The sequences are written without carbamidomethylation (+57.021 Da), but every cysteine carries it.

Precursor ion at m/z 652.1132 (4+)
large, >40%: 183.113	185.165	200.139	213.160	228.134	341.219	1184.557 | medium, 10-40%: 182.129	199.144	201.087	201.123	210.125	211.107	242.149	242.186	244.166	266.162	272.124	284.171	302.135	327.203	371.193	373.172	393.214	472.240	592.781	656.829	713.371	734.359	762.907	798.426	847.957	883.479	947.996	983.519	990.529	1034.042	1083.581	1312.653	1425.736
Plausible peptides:
1. IVQVVTAEAVAVLKGEQEKEAEHK, confident
PTMs: none; Elemental formula: C114H193N31O38; Monoisotopic mass: 2604.4123 Da; Error: +4.4 ppm; Intensity explained: 88%; Bonds covered: 14 of 23; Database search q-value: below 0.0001; Source protein: Microtubule-associated protein (MAP2, A0ABI7YUH5); Species: Felis catus; Residues the ladder does not order: I1-V2, G15-E22, H23-K24
Explained peaks:
a2	185.165
b3	341.219
int(VQ)	228.134
b2	213.160
int(VQ-CO)	200.139
y10	1184.557
int(VT-H2O)	183.113
y14++	798.426
y2	284.171
y11	1312.653
y19++	1034.042
y12++	713.371
y16++	883.479
y15++	847.957
y18++	983.519
int(AE)	201.087
y11++	656.829
int(TAE)	302.135
int(VT)	201.123
int(TAEA)	373.172
y17++	947.996
y20++	1083.581
int(AEA)	272.124
y13++	762.907
y12	1425.736
y2-H2O	266.162
int(VQV)	327.203
y10++	592.781
int(AVA)	242.149
int(LK)	242.186
int(VV)	199.144
int(AEAV)	371.193

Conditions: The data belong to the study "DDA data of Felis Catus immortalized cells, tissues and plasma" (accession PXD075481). The analysed material came from Felis catus. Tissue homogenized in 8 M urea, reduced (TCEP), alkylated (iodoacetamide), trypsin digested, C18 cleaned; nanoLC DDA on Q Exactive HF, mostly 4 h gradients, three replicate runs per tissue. Experimental condition: material: brain tissue; health: healthy. Digested with trypsin. Fragmentation: HCD; instrument: Q Exactive HF.